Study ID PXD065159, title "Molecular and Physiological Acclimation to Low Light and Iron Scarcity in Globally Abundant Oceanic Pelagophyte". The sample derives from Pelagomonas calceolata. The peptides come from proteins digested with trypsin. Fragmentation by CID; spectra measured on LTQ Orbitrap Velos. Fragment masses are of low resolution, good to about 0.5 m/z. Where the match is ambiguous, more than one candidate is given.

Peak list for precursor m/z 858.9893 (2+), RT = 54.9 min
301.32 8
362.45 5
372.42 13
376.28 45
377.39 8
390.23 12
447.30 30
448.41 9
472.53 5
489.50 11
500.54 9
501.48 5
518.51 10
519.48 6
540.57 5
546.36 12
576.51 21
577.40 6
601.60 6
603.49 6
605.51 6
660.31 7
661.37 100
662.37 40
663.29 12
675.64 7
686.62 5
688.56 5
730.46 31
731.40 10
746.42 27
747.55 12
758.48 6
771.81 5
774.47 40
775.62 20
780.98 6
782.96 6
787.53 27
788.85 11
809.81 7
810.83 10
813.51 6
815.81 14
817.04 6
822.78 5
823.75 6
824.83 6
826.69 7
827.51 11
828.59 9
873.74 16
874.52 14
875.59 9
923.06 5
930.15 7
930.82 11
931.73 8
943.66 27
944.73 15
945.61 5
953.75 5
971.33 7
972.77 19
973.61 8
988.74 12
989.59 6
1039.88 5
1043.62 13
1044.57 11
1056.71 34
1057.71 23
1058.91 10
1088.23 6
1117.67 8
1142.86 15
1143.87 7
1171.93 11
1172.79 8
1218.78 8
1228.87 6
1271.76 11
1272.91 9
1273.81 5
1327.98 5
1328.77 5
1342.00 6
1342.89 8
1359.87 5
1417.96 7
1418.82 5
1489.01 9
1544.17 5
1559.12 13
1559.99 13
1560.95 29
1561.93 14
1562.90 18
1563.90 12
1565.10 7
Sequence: (+229.16)-C(+57.02)GVDIVGPSNIK(+229.16), 0.99
PTMs: a TMT 6/10/11-plex tag on the N-terminus, carbamidomethylation on C1 and a TMT 6/10/11-plex tag on K12
Explained intensity: 42%
Cleavages seen: 9 of 11
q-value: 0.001
Species: Pelagomonas calceolata
Residues whose order the peaks leave open: V6-G7, P8-S9
Explained peaks: 661.37 = b4 | 376.28 = y1 | 774.47 = b5 | 662.37 = b4 iso1 | 1056.71 = y8 | 447.30 = b2 | 746.42 = a5 | 943.66 = y7 | 787.53 = y5 | 1057.71 = y8 iso1 | 775.62 = b5 iso1 | 944.73 = y7 iso1 | 546.36 = b3 | 390.23 = b1 | 827.51 = y6-NH3 | 489.50 = y2 | 448.41 = b2 iso1 | 377.39 = y1 iso1 | 826.69 = y6-H2O | 603.49 = y3 | 1327.98 = y11